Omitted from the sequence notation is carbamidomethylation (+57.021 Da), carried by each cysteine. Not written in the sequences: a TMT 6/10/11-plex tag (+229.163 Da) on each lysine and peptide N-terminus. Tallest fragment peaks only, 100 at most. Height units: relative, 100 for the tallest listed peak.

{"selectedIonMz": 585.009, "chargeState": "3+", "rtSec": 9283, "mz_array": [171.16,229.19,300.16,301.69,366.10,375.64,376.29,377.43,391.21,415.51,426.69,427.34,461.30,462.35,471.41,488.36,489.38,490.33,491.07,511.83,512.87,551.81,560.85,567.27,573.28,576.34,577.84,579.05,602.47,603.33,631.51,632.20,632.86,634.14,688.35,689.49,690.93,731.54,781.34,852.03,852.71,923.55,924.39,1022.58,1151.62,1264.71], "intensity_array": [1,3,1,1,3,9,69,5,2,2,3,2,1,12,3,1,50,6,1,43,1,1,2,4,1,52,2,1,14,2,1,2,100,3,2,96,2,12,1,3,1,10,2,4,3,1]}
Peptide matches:
- YWMAAAVELIK - near certain
PTMs: only the fixed ones | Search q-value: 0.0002 | Taxon: Paratrimastix pyriformis | Neutral mass: 1752.005 Da
Peak assignments: 376.29 [y(1)] | 489.38 [y(2)] | 602.47 [y(3)] | 731.54 [y(4)] | 426.69 [b(5)++] | 923.55 [b(6)] | 462.35 [b(6)++] | 1022.58 [b(7)] | 511.83 [b(7)++] | 1151.62 [b(8)] | 576.34 [b(8)++] | 1264.71 [b(9)] | 632.86 [b(9)++] | 689.49 [b(10)++] | 471.41 [y(2)-H2O] | 567.27 [b(8)-H2O++] | 377.43 [y(1) iso1] | 490.33 [y(2) iso1] | 603.33 [y(3) iso1] | 924.39 [b(6) iso1]

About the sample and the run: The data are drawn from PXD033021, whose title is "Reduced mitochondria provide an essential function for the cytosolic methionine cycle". Sample organism: Paratrimastix pyriformis. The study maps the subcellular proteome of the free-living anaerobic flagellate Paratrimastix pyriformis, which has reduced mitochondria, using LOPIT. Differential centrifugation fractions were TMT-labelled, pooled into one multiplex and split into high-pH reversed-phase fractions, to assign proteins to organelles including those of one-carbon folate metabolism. The digestion used trypsin. Fragmentation: CID; instrument: Orbitrap Fusion. Fragments were measured at unit resolution, so match them within 0.5 m/z.